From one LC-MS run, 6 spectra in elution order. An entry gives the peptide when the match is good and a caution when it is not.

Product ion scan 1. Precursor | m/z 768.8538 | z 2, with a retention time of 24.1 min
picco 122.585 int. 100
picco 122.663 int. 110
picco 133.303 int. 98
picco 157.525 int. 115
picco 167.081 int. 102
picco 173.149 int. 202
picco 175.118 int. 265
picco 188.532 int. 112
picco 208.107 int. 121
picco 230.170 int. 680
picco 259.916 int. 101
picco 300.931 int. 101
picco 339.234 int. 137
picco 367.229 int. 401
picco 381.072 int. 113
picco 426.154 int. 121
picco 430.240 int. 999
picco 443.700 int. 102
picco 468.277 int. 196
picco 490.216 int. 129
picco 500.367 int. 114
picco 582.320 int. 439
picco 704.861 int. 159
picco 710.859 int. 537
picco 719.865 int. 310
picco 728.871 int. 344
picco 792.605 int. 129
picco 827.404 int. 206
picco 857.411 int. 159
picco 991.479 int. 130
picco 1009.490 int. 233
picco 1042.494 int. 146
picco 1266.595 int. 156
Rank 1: [TMT6plex]-HTNPSSSS[Phospho]PGTR
Probability: 75%
Other possibilities: [TMT6plex]-HTNPSS[Phospho]SSPGTR 5%; [TMT6plex]-HTNPS[Phospho]SSSPGTR 5%; anything else 15%
Positional isomers that this scan does not fully resolve.
What each peak is under the best match:
picco 122.585 int. 100 unassigned
picco 122.663 int. 110 unassigned
picco 133.303 int. 98 unassigned
picco 157.525 int. 115 unassigned
picco 167.081 int. 102 unassigned
picco 173.149 int. 202 unassigned
picco 175.118 int. 265 y1
picco 188.532 int. 112 unassigned
picco 208.107 int. 121 unassigned
picco 230.170 int. 680 intact tag
picco 259.916 int. 101 unassigned
picco 300.931 int. 101 unassigned
picco 339.234 int. 137 a1
picco 367.229 int. 401 b1
picco 381.072 int. 113 unassigned
picco 426.154 int. 121 unassigned
picco 430.240 int. 999 y4
picco 443.700 int. 102 unassigned
picco 468.277 int. 196 b2
picco 490.216 int. 129 unassigned
picco 500.367 int. 114 unassigned
picco 582.320 int. 439 b3
picco 704.861 int. 159 unassigned
picco 710.859 int. 537 unassigned
picco 719.865 int. 310 p-H3PO4²⁺
picco 728.871 int. 344 unassigned
picco 792.605 int. 129 unassigned
picco 827.404 int. 206 unassigned
picco 857.411 int. 159 y9-H3PO4
picco 991.479 int. 130 unassigned
picco 1009.490 int. 233 b8-H3PO4
picco 1042.494 int. 146 unassigned
picco 1266.595 int. 156 unassigned

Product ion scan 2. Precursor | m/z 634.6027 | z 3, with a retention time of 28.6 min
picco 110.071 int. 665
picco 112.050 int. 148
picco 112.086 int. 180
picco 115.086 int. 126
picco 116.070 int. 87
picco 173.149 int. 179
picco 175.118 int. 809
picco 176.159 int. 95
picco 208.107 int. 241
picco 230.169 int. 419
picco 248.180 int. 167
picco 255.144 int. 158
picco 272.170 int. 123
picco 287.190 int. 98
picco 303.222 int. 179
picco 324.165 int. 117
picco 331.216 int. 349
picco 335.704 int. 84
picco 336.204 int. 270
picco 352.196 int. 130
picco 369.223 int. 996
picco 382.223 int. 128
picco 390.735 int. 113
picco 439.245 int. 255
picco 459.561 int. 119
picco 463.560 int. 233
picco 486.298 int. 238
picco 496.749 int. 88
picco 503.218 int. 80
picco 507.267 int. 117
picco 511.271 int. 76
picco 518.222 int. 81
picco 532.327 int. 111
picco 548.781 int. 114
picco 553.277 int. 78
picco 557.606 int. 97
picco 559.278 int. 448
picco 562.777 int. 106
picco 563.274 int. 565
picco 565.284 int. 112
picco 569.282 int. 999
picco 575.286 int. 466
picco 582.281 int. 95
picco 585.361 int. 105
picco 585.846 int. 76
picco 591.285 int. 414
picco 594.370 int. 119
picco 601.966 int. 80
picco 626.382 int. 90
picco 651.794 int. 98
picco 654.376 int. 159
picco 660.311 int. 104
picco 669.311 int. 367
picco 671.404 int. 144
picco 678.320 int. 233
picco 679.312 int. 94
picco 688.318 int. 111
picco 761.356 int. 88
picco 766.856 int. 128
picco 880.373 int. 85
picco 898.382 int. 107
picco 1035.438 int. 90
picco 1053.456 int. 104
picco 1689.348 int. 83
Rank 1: [TMT6plex]-TPSRHS[Phospho]C[Carbamidomethyl]SGSS[Phospho]PPR
Probability: 80%
Other possibilities: [TMT6plex]-TPSRHS[Phospho]C[Carbamidomethyl]SGS[Phospho]SPPR 10%; [TMT6plex]-TPSRHSC[Carbamidomethyl]S[Phospho]GSS[Phospho]PPR 5%
Positional isomers that this scan does not fully resolve.
What each peak is under the best match:
picco 110.071 int. 665 imm H
picco 112.050 int. 148 unassigned
picco 112.086 int. 180 imm R-NH3
picco 115.086 int. 126 unassigned
picco 116.070 int. 87 unassigned
picco 173.149 int. 179 unassigned
picco 175.118 int. 809 y1
picco 176.159 int. 95 unassigned
picco 208.107 int. 241 unassigned
picco 230.169 int. 419 intact tag
picco 248.180 int. 167 unassigned
picco 255.144 int. 158 y2-NH3
picco 272.170 int. 123 y2
picco 287.190 int. 98 unassigned
picco 303.222 int. 179 a1
picco 324.165 int. 117 unassigned
picco 331.216 int. 349 b1
picco 335.704 int. 84 unassigned
picco 336.204 int. 270 b4²⁺
picco 352.196 int. 130 y3-NH3
picco 369.223 int. 996 y3
picco 382.223 int. 128 unassigned
picco 390.735 int. 113 unassigned
picco 439.245 int. 255 b6-H3PO4²⁺
picco 459.561 int. 119 unassigned
picco 463.560 int. 233 unassigned
picco 486.298 int. 238 unassigned
picco 496.749 int. 88 unassigned
picco 503.218 int. 80 unassigned
picco 507.267 int. 117 unassigned
picco 511.271 int. 76 unassigned
picco 518.222 int. 81 unassigned
picco 532.327 int. 111 unassigned
picco 548.781 int. 114 unassigned
picco 553.277 int. 78 unassigned
picco 557.606 int. 97 unassigned
picco 559.278 int. 448 unassigned
picco 562.777 int. 106 b8-H3PO4²⁺
picco 563.274 int. 565 unassigned
picco 565.284 int. 112 unassigned
picco 569.282 int. 999 unassigned
picco 575.286 int. 466 unassigned
picco 582.281 int. 95 unassigned
picco 585.361 int. 105 unassigned
picco 585.846 int. 76 unassigned
picco 591.285 int. 414 b9-H3PO4²⁺
picco 594.370 int. 119 unassigned
picco 601.966 int. 80 unassigned
picco 626.382 int. 90 unassigned
picco 651.794 int. 98 unassigned
picco 654.376 int. 159 b4-NH3
picco 660.311 int. 104 unassigned
picco 669.311 int. 367 unassigned
picco 671.404 int. 144 b4
picco 678.320 int. 233 unassigned
picco 679.312 int. 94 unassigned
picco 688.318 int. 111 unassigned
picco 761.356 int. 88 unassigned
picco 766.856 int. 128 unassigned
picco 880.373 int. 85 unassigned
picco 898.382 int. 107 unassigned
picco 1035.438 int. 90 unassigned
picco 1053.456 int. 104 unassigned
picco 1689.348 int. 83 unassigned

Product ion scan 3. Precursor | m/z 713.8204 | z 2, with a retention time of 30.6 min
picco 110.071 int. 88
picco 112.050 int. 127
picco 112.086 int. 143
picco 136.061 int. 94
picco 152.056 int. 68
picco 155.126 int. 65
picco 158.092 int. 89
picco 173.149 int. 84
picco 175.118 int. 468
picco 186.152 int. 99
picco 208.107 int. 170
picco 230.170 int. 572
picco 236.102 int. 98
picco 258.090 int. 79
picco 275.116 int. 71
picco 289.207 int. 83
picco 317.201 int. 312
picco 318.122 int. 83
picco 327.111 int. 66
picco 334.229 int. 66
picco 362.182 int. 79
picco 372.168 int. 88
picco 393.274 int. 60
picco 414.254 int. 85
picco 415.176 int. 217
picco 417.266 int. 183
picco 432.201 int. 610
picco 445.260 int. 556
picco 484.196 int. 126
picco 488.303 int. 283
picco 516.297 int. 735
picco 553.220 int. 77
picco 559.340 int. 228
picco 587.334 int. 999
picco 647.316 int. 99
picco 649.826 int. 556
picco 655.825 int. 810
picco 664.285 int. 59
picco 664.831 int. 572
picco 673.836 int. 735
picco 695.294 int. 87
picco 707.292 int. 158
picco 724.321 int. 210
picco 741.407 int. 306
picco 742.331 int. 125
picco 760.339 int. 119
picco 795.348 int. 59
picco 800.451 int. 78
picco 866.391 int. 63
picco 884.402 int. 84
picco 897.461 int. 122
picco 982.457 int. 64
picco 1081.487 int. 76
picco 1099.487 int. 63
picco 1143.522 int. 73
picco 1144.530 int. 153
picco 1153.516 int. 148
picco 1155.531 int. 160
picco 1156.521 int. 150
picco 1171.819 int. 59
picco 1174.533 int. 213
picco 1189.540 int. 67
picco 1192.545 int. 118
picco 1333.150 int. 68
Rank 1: [TMT6plex]-SQAAPGSS[Phospho]PC[Carbamidomethyl]R
Probability: 90%
Other possibilities: [TMT6plex]-SQAAPGS[Phospho]SPC[Carbamidomethyl]R 10%
Positional isomers that this scan does not fully resolve.
Mods: a TMT 6/10/11-plex tag on the N-terminus, phosphorylation on S8 and carbamidomethylation on C10
Formula: C51[13C]4H93N17[15N]O22PS
Bond coverage: 7 of 10
What each peak is under the best match:
picco 110.071 int. 88 unassigned
picco 112.050 int. 127 unassigned
picco 112.086 int. 143 imm R-NH3
picco 136.061 int. 94 unassigned
picco 152.056 int. 68 unassigned
picco 155.126 int. 65 unassigned
picco 158.092 int. 89 y1-NH3
picco 173.149 int. 84 unassigned
picco 175.118 int. 468 y1
picco 186.152 int. 99 unassigned
picco 208.107 int. 170 unassigned
picco 230.170 int. 572 intact tag
picco 236.102 int. 98 unassigned
picco 258.090 int. 79 internal PC[Carbamidomethyl]
picco 275.116 int. 71 unassigned
picco 289.207 int. 83 a1
picco 317.201 int. 312 b1
picco 318.122 int. 83 y2-NH3
picco 327.111 int. 66 unassigned
picco 334.229 int. 66 unassigned
picco 362.182 int. 79 unassigned
picco 372.168 int. 88 unassigned
picco 393.274 int. 60 unassigned
picco 414.254 int. 85 unassigned
picco 415.176 int. 217 y3-NH3
picco 417.266 int. 183 a2
picco 432.201 int. 610 y3
picco 445.260 int. 556 b2
picco 484.196 int. 126 unassigned
picco 488.303 int. 283 a3
picco 516.297 int. 735 b3
picco 553.220 int. 77 unassigned
picco 559.340 int. 228 a4
picco 587.334 int. 999 b4
picco 647.316 int. 99 unassigned
picco 649.826 int. 556 unassigned
picco 655.825 int. 810 unassigned
picco 664.285 int. 59 unassigned
picco 664.831 int. 572 p-H3PO4²⁺
picco 673.836 int. 735 unassigned
picco 695.294 int. 87 unassigned
picco 707.292 int. 158 unassigned
picco 724.321 int. 210 unassigned
picco 741.407 int. 306 b6
picco 742.331 int. 125 y7-H3PO4
picco 760.339 int. 119 unassigned
picco 795.348 int. 59 unassigned
picco 800.451 int. 78 unassigned
picco 866.391 int. 63 unassigned
picco 884.402 int. 84 y9-H3PO4
picco 897.461 int. 122 b8-H3PO4
picco 982.457 int. 64 unassigned
picco 1081.487 int. 76 unassigned
picco 1099.487 int. 63 unassigned
picco 1143.522 int. 73 unassigned
picco 1144.530 int. 153 unassigned
picco 1153.516 int. 148 unassigned
picco 1155.531 int. 160 unassigned
picco 1156.521 int. 150 unassigned
picco 1171.819 int. 59 unassigned
picco 1174.533 int. 213 unassigned
picco 1189.540 int. 67 unassigned
picco 1192.545 int. 118 unassigned
picco 1333.150 int. 68 unassigned

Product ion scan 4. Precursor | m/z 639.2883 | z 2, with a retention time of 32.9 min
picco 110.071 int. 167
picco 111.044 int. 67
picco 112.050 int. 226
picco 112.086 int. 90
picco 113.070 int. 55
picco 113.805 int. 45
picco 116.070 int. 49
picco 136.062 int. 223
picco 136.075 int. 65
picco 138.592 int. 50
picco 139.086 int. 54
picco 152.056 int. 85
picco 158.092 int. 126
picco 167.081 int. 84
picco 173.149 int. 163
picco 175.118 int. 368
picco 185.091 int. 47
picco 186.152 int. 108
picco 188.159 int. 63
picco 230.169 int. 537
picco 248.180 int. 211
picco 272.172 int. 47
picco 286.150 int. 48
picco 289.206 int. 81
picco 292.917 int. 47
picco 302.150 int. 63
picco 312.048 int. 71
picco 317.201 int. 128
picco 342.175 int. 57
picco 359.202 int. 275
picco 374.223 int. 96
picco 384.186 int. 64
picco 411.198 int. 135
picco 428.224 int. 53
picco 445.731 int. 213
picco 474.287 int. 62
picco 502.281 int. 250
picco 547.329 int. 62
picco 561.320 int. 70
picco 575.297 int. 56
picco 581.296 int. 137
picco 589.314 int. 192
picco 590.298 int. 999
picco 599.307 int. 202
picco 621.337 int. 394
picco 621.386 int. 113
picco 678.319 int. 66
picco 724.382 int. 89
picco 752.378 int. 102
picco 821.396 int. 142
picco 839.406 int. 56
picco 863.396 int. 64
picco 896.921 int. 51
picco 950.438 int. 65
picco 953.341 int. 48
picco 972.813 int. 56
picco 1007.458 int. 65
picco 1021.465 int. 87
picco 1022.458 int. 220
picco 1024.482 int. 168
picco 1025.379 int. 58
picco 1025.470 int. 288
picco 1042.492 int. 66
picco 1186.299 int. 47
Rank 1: [TMT6plex]-SGQSYS[Phospho]PSR
Probability: 98%
Other possibilities: none in contention
Mods: a TMT 6/10/11-plex tag on the N-terminus and phosphorylation on S6
Formula: C47[13C]4H82N14[15N]O21P
Bond coverage: 7 of 8
What each peak is:
picco 110.071 int. 167 unassigned
picco 111.044 int. 67 unassigned
picco 112.050 int. 226 unassigned
picco 112.086 int. 90 imm R-NH3
picco 113.070 int. 55 unassigned
picco 113.805 int. 45 unassigned
picco 116.070 int. 49 unassigned
picco 136.062 int. 223 unassigned
picco 136.075 int. 65 imm Y
picco 138.592 int. 50 unassigned
picco 139.086 int. 54 unassigned
picco 152.056 int. 85 unassigned
picco 158.092 int. 126 y1-NH3
picco 167.081 int. 84 unassigned
picco 173.149 int. 163 unassigned
picco 175.118 int. 368 y1
picco 185.091 int. 47 unassigned
picco 186.152 int. 108 unassigned
picco 188.159 int. 63 unassigned
picco 230.169 int. 537 intact tag
picco 248.180 int. 211 unassigned
picco 272.172 int. 47 unassigned
picco 286.150 int. 48 unassigned
picco 289.206 int. 81 a1
picco 292.917 int. 47 unassigned
picco 302.150 int. 63 unassigned
picco 312.048 int. 71 unassigned
picco 317.201 int. 128 b1
picco 342.175 int. 57 y3-NH3
picco 359.202 int. 275 y3
picco 374.223 int. 96 b2
picco 384.186 int. 64 unassigned
picco 411.198 int. 135 unassigned
picco 428.224 int. 53 y4-H3PO4
picco 445.731 int. 213 unassigned
picco 474.287 int. 62 a3
picco 502.281 int. 250 b3
picco 547.329 int. 62 unassigned
picco 561.320 int. 70 a4
picco 575.297 int. 56 unassigned
picco 581.296 int. 137 unassigned
picco 589.314 int. 192 b4
picco 590.298 int. 999 p-H3PO4²⁺
picco 599.307 int. 202 unassigned
picco 621.337 int. 394 unassigned
picco 621.386 int. 113 unassigned
picco 678.319 int. 66 y6-H3PO4
picco 724.382 int. 89 a5
picco 752.378 int. 102 b5
picco 821.396 int. 142 b6-H3PO4
picco 839.406 int. 56 unassigned
picco 863.396 int. 64 y8-H3PO4
picco 896.921 int. 51 unassigned
picco 950.438 int. 65 unassigned
picco 953.341 int. 48 unassigned
picco 972.813 int. 56 unassigned
picco 1007.458 int. 65 unassigned
picco 1021.465 int. 87 unassigned
picco 1022.458 int. 220 unassigned
picco 1024.482 int. 168 unassigned
picco 1025.379 int. 58 unassigned
picco 1025.470 int. 288 unassigned
picco 1042.492 int. 66 unassigned
picco 1186.299 int. 47 unassigned

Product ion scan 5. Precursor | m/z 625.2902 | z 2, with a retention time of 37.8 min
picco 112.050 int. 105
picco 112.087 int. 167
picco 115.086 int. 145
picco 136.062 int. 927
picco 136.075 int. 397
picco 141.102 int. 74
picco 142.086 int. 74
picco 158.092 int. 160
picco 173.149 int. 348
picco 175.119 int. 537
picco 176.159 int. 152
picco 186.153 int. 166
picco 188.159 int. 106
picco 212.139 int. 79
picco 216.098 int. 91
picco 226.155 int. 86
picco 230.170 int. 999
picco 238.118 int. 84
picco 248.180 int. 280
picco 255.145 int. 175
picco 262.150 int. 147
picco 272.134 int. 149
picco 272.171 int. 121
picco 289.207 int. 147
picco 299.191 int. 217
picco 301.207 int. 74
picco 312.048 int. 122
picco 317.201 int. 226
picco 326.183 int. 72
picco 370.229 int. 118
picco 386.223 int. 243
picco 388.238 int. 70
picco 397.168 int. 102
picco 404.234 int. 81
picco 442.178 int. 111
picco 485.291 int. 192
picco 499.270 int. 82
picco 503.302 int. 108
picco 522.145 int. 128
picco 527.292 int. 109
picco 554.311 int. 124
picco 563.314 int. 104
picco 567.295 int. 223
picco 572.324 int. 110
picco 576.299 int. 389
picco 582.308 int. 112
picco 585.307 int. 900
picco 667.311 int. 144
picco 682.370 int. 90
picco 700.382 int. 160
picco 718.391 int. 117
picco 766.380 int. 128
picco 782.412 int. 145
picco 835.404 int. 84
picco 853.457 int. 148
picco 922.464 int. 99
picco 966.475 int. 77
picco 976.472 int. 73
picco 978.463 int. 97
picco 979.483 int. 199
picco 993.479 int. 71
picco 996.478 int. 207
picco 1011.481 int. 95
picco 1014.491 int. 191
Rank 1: [TMT6plex]-SS[Phospho]VSQYNR
Probability: 50%
Other possibilities: [TMT6plex]-SSVS[Phospho]QYNR 30%; [TMT6plex]-S[Phospho]SVSQYNR 15%
Positional isomers that this scan does not fully resolve.
What each peak is under the best match:
picco 112.050 int. 105 unassigned
picco 112.087 int. 167 imm R-NH3
picco 115.086 int. 145 unassigned
picco 136.062 int. 927 unassigned
picco 136.075 int. 397 imm Y
picco 141.102 int. 74 unassigned
picco 142.086 int. 74 unassigned
picco 158.092 int. 160 y1-NH3
picco 173.149 int. 348 unassigned
picco 175.119 int. 537 y1
picco 176.159 int. 152 unassigned
picco 186.153 int. 166 unassigned
picco 188.159 int. 106 unassigned
picco 212.139 int. 79 unassigned
picco 216.098 int. 91 unassigned
picco 226.155 int. 86 unassigned
picco 230.170 int. 999 intact tag
picco 238.118 int. 84 unassigned
picco 248.180 int. 280 unassigned
picco 255.145 int. 175 unassigned
picco 262.150 int. 147 unassigned
picco 272.134 int. 149 y2-NH3
picco 272.171 int. 121 unassigned
picco 289.207 int. 147 a1
picco 299.191 int. 217 unassigned
picco 301.207 int. 74 unassigned
picco 312.048 int. 122 unassigned
picco 317.201 int. 226 b1
picco 326.183 int. 72 unassigned
picco 370.229 int. 118 unassigned
picco 386.223 int. 243 b2-H3PO4
picco 388.238 int. 70 unassigned
picco 397.168 int. 102 unassigned
picco 404.234 int. 81 unassigned
picco 442.178 int. 111 unassigned
picco 485.291 int. 192 b3-H3PO4
picco 499.270 int. 82 unassigned
picco 503.302 int. 108 unassigned
picco 522.145 int. 128 unassigned
picco 527.292 int. 109 unassigned
picco 554.311 int. 124 unassigned
picco 563.314 int. 104 unassigned
picco 567.295 int. 223 unassigned
picco 572.324 int. 110 b4-H3PO4
picco 576.299 int. 389 p-H3PO4²⁺
picco 582.308 int. 112 unassigned
picco 585.307 int. 900 unassigned
picco 667.311 int. 144 y5
picco 682.370 int. 90 unassigned
picco 700.382 int. 160 b5-H3PO4
picco 718.391 int. 117 unassigned
picco 766.380 int. 128 y6
picco 782.412 int. 145 unassigned
picco 835.404 int. 84 y7-H3PO4
picco 853.457 int. 148 unassigned
picco 922.464 int. 99 unassigned
picco 966.475 int. 77 unassigned
picco 976.472 int. 73 unassigned
picco 978.463 int. 97 unassigned
picco 979.483 int. 199 unassigned
picco 993.479 int. 71 unassigned
picco 996.478 int. 207 unassigned
picco 1011.481 int. 95 unassigned
picco 1014.491 int. 191 unassigned

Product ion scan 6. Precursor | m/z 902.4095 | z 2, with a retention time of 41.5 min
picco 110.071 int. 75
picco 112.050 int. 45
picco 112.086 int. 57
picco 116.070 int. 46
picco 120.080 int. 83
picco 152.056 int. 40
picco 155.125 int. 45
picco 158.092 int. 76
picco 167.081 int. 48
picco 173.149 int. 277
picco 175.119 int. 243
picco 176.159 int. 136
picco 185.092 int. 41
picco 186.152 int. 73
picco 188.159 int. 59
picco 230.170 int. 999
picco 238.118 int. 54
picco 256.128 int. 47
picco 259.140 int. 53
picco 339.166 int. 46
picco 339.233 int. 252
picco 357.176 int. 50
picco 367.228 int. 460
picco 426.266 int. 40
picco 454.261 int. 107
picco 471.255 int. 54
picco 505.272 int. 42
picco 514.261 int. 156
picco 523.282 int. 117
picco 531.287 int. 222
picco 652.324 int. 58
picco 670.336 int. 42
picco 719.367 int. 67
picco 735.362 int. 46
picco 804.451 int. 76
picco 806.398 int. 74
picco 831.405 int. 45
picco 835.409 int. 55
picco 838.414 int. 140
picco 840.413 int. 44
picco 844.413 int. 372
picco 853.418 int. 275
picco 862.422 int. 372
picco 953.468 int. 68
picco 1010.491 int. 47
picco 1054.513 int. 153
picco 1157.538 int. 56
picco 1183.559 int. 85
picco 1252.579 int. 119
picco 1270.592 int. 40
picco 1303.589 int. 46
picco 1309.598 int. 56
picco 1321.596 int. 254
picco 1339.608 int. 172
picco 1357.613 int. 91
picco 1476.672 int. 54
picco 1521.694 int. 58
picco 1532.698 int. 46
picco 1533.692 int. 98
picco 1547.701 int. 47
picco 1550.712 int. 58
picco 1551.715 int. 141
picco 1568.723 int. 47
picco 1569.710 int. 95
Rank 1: [TMT6plex]-HSS[Phospho]ETFSSTPSATR
Probability: 95%
Other possibilities: none in contention
Mods: a TMT 6/10/11-plex tag on the N-terminus and phosphorylation on S3
Formula: C69[13C]4H116N20[15N]O30P
Bond coverage: 9 of 13
What each peak is:
picco 110.071 int. 75 imm H
picco 112.050 int. 45 unassigned
picco 112.086 int. 57 imm R-NH3
picco 116.070 int. 46 unassigned
picco 120.080 int. 83 imm F
picco 152.056 int. 40 unassigned
picco 155.125 int. 45 unassigned
picco 158.092 int. 76 y1-NH3
picco 167.081 int. 48 unassigned
picco 173.149 int. 277 unassigned
picco 175.119 int. 243 y1
picco 176.159 int. 136 unassigned
picco 185.092 int. 41 unassigned
picco 186.152 int. 73 unassigned
picco 188.159 int. 59 unassigned
picco 230.170 int. 999 intact tag
picco 238.118 int. 54 internal PSA-H2O
picco 256.128 int. 47 internal PSA
picco 259.140 int. 53 y2-NH3
picco 339.166 int. 46 unassigned
picco 339.233 int. 252 a1
picco 357.176 int. 50 internal TPSA
picco 367.228 int. 460 b1
picco 426.266 int. 40 a2
picco 454.261 int. 107 b2
picco 471.255 int. 54 unassigned
picco 505.272 int. 42 unassigned
picco 514.261 int. 156 y5-NH3
picco 523.282 int. 117 b3-H3PO4
picco 531.287 int. 222 y5
picco 652.324 int. 58 b4-H3PO4
picco 670.336 int. 42 unassigned
picco 719.367 int. 67 y7
picco 735.362 int. 46 unassigned
picco 804.451 int. 76 unassigned
picco 806.398 int. 74 y8
picco 831.405 int. 45 unassigned
picco 835.409 int. 55 unassigned
picco 838.414 int. 140 unassigned
picco 840.413 int. 44 unassigned
picco 844.413 int. 372 unassigned
picco 853.418 int. 275 p-H3PO4²⁺
picco 862.422 int. 372 unassigned
picco 953.468 int. 68 y9
picco 1010.491 int. 47 unassigned
picco 1054.513 int. 153 y10
picco 1157.538 int. 56 unassigned
picco 1183.559 int. 85 y11
picco 1252.579 int. 119 y12-H3PO4
picco 1270.592 int. 40 unassigned
picco 1303.589 int. 46 unassigned
picco 1309.598 int. 56 unassigned
picco 1321.596 int. 254 unassigned
picco 1339.608 int. 172 y13-H3PO4
picco 1357.613 int. 91 unassigned
picco 1476.672 int. 54 unassigned
picco 1521.694 int. 58 unassigned
picco 1532.698 int. 46 unassigned
picco 1533.692 int. 98 unassigned
picco 1547.701 int. 47 unassigned
picco 1550.712 int. 58 unassigned
picco 1551.715 int. 141 unassigned
picco 1568.723 int. 47 unassigned
picco 1569.710 int. 95 unassigned

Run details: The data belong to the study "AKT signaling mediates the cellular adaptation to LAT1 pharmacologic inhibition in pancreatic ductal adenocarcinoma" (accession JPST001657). The analysed material came from Homo sapiens. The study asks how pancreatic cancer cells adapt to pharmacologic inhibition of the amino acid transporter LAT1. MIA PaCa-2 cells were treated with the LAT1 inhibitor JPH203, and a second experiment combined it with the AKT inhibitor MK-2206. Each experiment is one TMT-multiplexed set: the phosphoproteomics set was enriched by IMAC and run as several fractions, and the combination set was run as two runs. Proteins were digested with trypsin. Recorded on Q Exactive.